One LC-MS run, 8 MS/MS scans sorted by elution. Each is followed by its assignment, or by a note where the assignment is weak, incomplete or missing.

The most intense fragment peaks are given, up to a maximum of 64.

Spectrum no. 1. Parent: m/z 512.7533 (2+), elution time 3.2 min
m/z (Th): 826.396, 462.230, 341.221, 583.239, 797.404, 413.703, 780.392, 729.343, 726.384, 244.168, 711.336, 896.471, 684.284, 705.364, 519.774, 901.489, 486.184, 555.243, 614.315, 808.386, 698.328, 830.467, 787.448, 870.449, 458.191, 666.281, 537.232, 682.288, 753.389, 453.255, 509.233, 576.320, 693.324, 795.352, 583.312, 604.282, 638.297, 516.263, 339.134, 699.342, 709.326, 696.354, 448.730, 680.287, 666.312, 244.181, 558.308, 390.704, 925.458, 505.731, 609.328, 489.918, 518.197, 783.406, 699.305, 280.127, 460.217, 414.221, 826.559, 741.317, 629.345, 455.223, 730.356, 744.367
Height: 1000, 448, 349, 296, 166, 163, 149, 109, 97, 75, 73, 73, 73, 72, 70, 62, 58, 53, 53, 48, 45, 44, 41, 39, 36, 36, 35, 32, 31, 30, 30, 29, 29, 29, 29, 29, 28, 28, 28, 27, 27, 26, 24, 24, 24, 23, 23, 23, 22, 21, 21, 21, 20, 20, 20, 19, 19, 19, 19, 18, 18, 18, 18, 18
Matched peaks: y2 = 244.168; y3 = 341.221; y6 = 614.315; y7 = 729.343; y8 = 826.396; y8^2 = 413.703; y9^2 = 462.230; b6 = 555.243; b7 = 684.284; y7-H2O = 711.336; y8-H2O = 808.386; b6-H2O = 537.232; b7-H2O = 666.281; internal PS(fo)SGE = 486.184; internal PPS(fo)SGE = 583.239
Leading candidate: TPPS(fo)SGEPPK
ID confidence: 85%
Precursor error: +4.6 ppm; Measured neutral mass: 1023.492 Da

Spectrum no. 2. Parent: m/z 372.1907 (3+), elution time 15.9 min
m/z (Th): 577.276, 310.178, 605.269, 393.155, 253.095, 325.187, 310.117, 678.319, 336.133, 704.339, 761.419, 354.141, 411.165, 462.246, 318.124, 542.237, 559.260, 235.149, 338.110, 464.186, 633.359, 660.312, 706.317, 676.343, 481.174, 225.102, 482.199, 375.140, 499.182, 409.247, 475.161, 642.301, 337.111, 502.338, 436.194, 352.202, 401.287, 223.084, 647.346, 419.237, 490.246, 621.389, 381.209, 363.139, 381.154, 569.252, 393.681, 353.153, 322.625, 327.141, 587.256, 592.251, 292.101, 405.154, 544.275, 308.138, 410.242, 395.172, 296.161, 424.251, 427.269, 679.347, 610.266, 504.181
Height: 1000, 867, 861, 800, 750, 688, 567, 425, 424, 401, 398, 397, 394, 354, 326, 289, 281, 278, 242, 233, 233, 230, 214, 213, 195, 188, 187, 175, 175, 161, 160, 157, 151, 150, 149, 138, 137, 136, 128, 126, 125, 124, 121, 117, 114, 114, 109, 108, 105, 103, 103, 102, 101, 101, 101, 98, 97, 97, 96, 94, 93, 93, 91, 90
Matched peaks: y2 = 310.178; y3 = 409.247; y5 = 633.359; y7 = 761.419; y7^2 = 381.209; b3 = 354.141; b4 = 411.165; b5 = 482.199; b7 = 706.317; b3-H2O = 336.133; b4-H2O = 393.155; b5-H2O = 464.186; a7 = 678.319; internal AE(-h2o)I = 296.161; internal DHG = 310.117; internal DHGA = 381.154
Leading candidate: TDHGAE(-h2o)IVYK
ID confidence: 85%
Precursor error: +4.3 ppm; Measured neutral mass: 1113.550 Da

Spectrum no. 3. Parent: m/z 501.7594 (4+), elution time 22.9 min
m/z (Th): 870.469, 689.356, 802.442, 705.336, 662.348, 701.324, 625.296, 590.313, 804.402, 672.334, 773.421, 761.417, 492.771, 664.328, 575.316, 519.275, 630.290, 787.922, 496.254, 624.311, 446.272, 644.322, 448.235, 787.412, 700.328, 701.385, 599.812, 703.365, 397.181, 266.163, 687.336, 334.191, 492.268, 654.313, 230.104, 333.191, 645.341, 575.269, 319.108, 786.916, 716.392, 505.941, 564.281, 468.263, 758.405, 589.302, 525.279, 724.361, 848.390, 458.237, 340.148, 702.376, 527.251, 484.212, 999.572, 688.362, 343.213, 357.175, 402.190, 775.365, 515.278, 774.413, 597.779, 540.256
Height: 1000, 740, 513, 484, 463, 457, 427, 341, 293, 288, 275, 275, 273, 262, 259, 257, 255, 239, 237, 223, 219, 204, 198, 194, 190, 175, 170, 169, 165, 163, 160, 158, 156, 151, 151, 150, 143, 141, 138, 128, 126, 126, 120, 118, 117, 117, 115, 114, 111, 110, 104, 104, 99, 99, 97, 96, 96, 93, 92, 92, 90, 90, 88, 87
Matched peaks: y7 = 716.392; y8 = 773.421; y9 = 870.469; y13^2 = 701.385; y14^2 = 758.405; y14^3 = 505.941; y15^2 = 786.916; b3 = 319.108; b13-H2O^2 = 664.328; y15^2 iso1 = 787.412
Leading candidate: C(pam)GSLGNIH(ox)HKPGGGQVEVK
ID confidence: 15%
Next best: C(pam)GSLGNIHH(ox)KPGGGQVEVK, 15%; C(pam)GSLGNIHHKP(ox)GGGQVEVK, 5%
Localization is not certain.
Measured neutral mass: 2003.008 Da

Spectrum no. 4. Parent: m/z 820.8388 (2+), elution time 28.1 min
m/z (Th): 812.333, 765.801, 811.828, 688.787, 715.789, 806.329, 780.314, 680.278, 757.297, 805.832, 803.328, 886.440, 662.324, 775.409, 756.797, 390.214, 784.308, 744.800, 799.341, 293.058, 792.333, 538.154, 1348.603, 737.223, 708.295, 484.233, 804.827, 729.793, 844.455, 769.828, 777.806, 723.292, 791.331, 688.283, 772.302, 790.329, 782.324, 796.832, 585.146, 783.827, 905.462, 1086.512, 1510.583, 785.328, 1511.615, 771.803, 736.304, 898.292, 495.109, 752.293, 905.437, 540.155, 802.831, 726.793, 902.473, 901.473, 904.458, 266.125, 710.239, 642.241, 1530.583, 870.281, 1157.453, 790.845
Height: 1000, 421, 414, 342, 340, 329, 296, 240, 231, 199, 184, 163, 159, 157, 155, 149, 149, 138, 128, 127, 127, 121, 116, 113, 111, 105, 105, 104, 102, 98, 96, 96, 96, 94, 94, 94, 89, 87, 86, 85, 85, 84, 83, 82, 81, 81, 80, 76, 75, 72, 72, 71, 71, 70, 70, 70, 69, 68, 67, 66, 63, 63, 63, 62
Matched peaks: y3 = 390.214; y6 = 662.324; y7 = 775.409; y8 = 904.458; y10 = 1157.453; y12^2 = 688.283; y13^2 = 752.293; b2 = 266.125; b4 = 484.233; b6 = 737.223; y8-H2O = 886.440; p-H2O^2 = 811.828; p-NH3^2 = 812.333
Leading candidate: HQAFEAELSANQSR with an iron(III) ion in place of three protons (+52.911 Da); the site is not settled
ID confidence: 90%
Measured neutral mass: 1639.663 Da

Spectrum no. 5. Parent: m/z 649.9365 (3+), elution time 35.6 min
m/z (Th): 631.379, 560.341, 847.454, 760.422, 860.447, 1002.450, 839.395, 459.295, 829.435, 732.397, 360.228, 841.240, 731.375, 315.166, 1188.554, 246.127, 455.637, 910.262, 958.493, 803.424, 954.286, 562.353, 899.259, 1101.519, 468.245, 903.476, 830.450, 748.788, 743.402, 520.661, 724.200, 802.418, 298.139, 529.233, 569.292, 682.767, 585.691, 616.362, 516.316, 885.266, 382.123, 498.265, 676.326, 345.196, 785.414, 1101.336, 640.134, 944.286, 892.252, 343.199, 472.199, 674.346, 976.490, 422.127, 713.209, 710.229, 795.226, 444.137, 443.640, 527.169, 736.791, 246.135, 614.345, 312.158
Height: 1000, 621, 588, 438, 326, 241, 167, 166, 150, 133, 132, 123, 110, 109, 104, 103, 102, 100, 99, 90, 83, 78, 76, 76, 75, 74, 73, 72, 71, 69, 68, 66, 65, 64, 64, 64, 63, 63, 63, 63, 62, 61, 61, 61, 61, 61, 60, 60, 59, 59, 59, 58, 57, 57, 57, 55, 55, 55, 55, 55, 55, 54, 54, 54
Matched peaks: y3 = 360.228; y4 = 459.295; y5 = 560.341; y6 = 631.379; y7 = 760.422; y8 = 847.454; y9 = 976.490; b6 = 713.209; b8 = 885.266; b10 = 1101.336; y3-NH3 = 343.199; y6-NH3 = 614.345; y7-NH3 = 743.402; y8-H2O = 829.435; y9-H2O = 958.493; b9-H2O = 954.286; a2 = 246.127; a3 = 345.196; internal TVN = 315.166
Leading candidate: C(pam)VVTGEDGSESEATVNVK plus an iron(III) ion in place of three protons (+52.911 Da), site not determined
ID confidence: 90%
Measured neutral mass: 1946.788 Da

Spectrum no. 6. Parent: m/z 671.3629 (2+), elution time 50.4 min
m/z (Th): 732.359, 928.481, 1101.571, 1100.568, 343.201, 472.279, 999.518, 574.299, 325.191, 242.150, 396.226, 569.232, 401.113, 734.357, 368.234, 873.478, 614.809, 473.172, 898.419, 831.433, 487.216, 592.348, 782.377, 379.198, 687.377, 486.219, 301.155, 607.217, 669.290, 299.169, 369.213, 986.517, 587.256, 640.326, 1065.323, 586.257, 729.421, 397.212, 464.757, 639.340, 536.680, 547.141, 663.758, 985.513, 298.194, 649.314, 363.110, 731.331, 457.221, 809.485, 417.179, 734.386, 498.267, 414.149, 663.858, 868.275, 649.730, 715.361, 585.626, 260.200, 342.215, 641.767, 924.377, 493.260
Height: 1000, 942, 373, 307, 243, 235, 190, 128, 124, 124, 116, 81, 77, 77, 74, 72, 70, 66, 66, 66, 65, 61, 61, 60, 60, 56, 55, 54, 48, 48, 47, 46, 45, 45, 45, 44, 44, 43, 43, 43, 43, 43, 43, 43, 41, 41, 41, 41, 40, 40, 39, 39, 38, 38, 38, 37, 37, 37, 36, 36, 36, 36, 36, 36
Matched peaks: y2 = 260.200; y4 = 472.279; y6 = 732.359; y7 = 831.433; y8 = 928.481; y9 = 999.518; y10 = 1100.568; y11^2 = 614.809; b2 = 242.150; b3 = 343.201; b3-H2O = 325.191; b4-H2O = 396.226; b4-NH3 = 397.212; b6-H2O = 592.348; internal TAPV = 369.213; internal P(ox)M(ox)PD = 473.172; internal P(ox)M(ox)PDL = 586.257; internal PVP(ox)M(ox)PD = 669.290; y10 iso1 = 1101.571
Leading candidate: LQTAPVP(ox)M(ox)PDLK
ID confidence: 75%
Measured neutral mass: 1340.711 Da

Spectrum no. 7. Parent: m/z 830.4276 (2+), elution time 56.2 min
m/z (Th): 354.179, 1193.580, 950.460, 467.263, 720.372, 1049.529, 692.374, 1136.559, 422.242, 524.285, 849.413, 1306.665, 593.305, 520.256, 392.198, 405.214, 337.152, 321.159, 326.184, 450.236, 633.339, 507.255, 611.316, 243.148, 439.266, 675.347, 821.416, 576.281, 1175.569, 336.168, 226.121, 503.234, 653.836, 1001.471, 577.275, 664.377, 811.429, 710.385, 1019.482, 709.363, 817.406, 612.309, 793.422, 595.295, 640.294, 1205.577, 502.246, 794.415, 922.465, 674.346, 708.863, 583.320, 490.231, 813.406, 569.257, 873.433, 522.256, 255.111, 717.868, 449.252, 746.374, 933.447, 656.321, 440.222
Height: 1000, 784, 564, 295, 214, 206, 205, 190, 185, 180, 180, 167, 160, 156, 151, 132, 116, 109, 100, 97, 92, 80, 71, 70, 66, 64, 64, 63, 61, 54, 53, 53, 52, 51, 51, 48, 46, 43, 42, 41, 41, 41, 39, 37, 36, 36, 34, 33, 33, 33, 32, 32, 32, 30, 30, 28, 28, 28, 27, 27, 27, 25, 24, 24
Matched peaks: y2 = 321.159; y3 = 392.198; y4 = 520.256; y5 = 633.339; y4-H2O = 502.246; y4-NH3 = 503.234; b7-NH3 = 709.363; p-H2O^2 = 821.416
Leading candidate: (fo)-VNQIGSVTEAIQAC(pam)K
ID confidence: 25%
Next best: VNQIGS(fo)VTEAIQAC(pam)K, 10%
Localization is not certain.
Measured neutral mass: 1658.841 Da

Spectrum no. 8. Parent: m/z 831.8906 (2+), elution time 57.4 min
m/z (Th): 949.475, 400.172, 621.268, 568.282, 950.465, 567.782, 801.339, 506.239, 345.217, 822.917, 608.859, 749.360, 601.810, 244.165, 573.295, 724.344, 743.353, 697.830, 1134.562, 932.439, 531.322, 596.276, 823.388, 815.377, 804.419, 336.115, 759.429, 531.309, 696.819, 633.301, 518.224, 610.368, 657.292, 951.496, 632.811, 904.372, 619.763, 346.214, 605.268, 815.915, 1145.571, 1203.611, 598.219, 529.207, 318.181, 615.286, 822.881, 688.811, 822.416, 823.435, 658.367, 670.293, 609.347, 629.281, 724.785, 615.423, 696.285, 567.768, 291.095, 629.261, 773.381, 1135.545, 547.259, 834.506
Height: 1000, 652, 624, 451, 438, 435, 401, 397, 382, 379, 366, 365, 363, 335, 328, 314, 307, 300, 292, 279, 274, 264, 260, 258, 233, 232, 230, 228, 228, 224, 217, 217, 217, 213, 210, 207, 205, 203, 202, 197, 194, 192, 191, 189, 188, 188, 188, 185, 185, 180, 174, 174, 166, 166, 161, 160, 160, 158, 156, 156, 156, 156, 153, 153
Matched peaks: y4 = 506.239; y5 = 621.268; y6 = 749.360; y8 = 949.475; y10 = 1134.562; y10^2 = 567.782; y12^2 = 696.819; b3 = 400.172; b4 = 529.207; b7 = 801.339; y8-NH3 = 932.439; b6-H2O = 696.285; p-H2O^2 = 822.881; y10^2 iso1 = 568.282; p-H2O^2 iso1 = 823.388
Leading candidate: (fo)-LEEEGQSLKDEMAR
ID confidence: 85%
Precursor error: +6.0 ppm; Measured neutral mass: 1661.767 Da

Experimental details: Origin (species): Homo sapiens. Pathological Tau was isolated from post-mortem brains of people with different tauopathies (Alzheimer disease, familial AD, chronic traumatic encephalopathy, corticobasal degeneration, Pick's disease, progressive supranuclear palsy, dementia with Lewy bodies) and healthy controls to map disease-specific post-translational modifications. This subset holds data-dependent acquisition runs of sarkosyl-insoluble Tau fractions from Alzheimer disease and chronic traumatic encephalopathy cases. Sample conditions: material: cerebral cortex; clinical group: Alzheimer disease; extract: sarkosyl-insoluble fraction. The digesting enzyme was trypsin. Spectra from timsTOF Pro.